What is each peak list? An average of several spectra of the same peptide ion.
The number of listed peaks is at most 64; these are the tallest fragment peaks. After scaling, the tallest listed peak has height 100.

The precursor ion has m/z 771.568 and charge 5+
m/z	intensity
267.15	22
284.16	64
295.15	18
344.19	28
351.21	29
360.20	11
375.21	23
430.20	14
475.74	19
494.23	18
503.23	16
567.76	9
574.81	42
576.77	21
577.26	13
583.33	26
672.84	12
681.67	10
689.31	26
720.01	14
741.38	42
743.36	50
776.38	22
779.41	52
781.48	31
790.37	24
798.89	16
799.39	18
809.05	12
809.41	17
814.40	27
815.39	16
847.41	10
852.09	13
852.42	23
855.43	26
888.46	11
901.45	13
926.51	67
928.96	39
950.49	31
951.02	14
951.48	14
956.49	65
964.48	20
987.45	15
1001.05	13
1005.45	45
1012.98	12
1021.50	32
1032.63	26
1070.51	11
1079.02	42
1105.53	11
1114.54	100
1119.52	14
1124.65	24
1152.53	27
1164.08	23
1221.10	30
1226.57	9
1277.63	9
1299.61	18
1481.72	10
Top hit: TADKDSATSQFFIN[+0.9840]VADNAFLDHGQRDFGYAVFGK
Estimated confidence: 99%
Formula: C173H249N45O56
Theoretical neutral mass: 3852.8020 Da
Share of listed intensity explained: 55%
Bonds covered: 17 of 34
Protein: Peptidyl-prolyl cis-trans isomerase A (ppiA, P0AFL3)
Protein positions: 117-151
Order not shown by the fragments: T1-A7, S9-Q10, I13-N14, G24-D27, F28-V32, F33-K35
Labelled peaks: {"351.21": "y(3)", "888.46": "y(8)", "672.84": "y(12)++", "1481.72": "y(13)", "798.89": "y(14)++", "855.43": "y(15)++", "928.96": "y(16)++", "964.48": "y(17)++", "1021.50": "y(18)++", "1079.02": "y(19)++", "1114.54": "y(20)++", "743.36": "y(20)+++", "1164.08": "y(21)++", "776.38": "y(21)+++", "852.42": "y(23)+++", "901.45": "y(24)+++", "950.49": "y(25)+++", "689.31": "b(7)", "790.37": "b(8)", "1005.45": "b(10)", "503.23": "b(10)++", "1152.53": "b(11)", "576.77": "b(11)++", "1299.61": "b(12)", "1012.98": "y(18)-NH3++", "1070.51": "y(19)-NH3++", "1105.53": "y(20)-H2O++", "430.20": "b(9)-H2O++", "987.45": "b(10)-H2O", "494.23": "b(10)-H2O++", "567.76": "b(11)-H2O++", "267.15": "int. FF-CO", "295.15": "int. FF", "375.21": "int. AVFG", "577.26": "b(11)++ iso1", "799.39": "y(14)++ iso1"}

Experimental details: The sample analysed here came from Escherichia coli. The data were collected using HCD fragmentation.